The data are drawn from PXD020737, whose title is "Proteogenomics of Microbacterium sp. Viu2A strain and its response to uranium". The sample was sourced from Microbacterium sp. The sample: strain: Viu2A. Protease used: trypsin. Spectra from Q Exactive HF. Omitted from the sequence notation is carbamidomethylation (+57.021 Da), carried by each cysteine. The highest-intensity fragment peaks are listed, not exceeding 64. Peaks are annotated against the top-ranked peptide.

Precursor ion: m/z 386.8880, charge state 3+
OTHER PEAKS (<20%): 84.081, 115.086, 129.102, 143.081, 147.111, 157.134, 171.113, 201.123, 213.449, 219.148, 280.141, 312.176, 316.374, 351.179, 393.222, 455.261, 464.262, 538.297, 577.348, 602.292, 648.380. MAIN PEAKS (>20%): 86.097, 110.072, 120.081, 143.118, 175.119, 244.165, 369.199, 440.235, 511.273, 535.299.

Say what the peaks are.
175.119 y1+ +R, 312.176 y2+ +H, 369.199 y3+ +G, 440.235 y4+ +A, 511.273 y5+ +A, 143.081 b2+ +AA, 280.141 b3+ +H, 351.179 b4+ +A, 464.262 b5+ +L, 535.299 b6+ +A, 648.380 b7+ +L, 115.086 a2+, 393.222 int. AHAL, 86.097 imm. L/I, 110.072 imm. H

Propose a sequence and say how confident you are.
AAHALALAAGHR
Confidence in the match: 99%

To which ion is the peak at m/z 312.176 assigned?
It is y2+ at m/z 312.176: the last 2 residues (HR), charge 1+.